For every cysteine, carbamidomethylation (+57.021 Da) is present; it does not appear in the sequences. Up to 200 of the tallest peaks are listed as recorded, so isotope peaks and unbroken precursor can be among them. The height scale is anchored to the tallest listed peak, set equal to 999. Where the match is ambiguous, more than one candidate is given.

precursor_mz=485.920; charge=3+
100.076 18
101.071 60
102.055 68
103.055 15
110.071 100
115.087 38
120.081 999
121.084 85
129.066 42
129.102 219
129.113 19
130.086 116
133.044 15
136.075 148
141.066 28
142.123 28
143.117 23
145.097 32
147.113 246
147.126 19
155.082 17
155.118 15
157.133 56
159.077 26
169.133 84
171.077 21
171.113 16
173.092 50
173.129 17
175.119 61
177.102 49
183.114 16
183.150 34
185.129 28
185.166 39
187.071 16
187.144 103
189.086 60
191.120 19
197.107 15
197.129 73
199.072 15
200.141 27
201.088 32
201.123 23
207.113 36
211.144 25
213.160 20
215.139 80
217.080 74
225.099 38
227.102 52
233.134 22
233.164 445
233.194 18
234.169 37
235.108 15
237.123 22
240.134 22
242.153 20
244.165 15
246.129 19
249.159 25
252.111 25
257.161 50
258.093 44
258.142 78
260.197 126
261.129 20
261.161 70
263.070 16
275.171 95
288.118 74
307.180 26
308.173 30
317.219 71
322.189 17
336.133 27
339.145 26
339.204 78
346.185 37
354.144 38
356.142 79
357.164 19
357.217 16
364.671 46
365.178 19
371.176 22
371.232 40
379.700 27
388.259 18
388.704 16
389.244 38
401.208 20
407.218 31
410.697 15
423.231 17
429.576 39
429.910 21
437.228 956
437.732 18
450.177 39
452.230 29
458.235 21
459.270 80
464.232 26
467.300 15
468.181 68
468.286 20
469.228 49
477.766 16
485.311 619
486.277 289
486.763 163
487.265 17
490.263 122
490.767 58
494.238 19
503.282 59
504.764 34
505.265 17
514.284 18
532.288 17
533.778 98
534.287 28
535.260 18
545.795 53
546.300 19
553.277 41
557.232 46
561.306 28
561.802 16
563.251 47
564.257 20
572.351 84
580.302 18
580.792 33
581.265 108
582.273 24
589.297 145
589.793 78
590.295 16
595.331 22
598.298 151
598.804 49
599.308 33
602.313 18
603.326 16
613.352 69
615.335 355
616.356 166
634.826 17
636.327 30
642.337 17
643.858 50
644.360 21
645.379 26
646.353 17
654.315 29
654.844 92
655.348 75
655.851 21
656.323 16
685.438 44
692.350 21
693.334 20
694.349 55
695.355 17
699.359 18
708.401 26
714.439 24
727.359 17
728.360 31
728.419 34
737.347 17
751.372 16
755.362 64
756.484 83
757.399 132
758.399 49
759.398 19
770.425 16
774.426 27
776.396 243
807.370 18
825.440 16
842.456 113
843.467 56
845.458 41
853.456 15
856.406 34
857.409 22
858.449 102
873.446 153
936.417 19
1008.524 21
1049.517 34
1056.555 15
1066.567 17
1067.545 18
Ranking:
1. FIESHNIPEELK (0.99)
Chemical formula: C66H102N16O21; Calculated mass: 1454.7405 Da; Bond coverage: 10 of 11; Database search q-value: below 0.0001; From protein: N-acetyl-gamma-glutamyl-phosphate reductase (argC, A0A6N2X7L3)
Peaks accounted for: 102.055 [immonium E], 110.071 [immonium H], 120.081 [immonium F], 121.084 [immonium F M+1], 129.102 [y1-18], 130.086 [y1-17], 147.113 [y1], 233.164 [a2], 234.169 [a2 M+1], 260.197 [y2], 261.161 [b2], 308.173 [y5^2], 356.142 [int PEE], 364.671 [b6^2], 371.232 [y3-18], 389.244 [y3], 468.181 [int ESHN], 469.228 [int IPEE], 490.263 [y8^2], 490.767 [y8^2 M+1], 533.778 [y9^2], 589.297 [y10-18^2], 589.793 [y10-18^2 M+1], 590.295 [y10-18^2 M+2], 598.298 [y10^2], 598.804 [y10^2 M+1], 599.308 [y10^2 M+2], 615.335 [y5], 654.844 [y11^2], 655.348 [y11^2 M+1], 655.851 [y11^2 M+2], 728.419 [y6], 825.440 [y7-17], 842.456 [y7], 843.467 [y7 M+1]
Apparently also in the isolation window: VPCIADGIK (2+), giving 197.129 [b2], 317.219 [y3], 503.282 [y5], 776.396 [y7], 873.446 [y8]

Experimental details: Proteolysis was carried out with trypsin. Fragmentation: HCD; instrument: Orbitrap Exploris 480.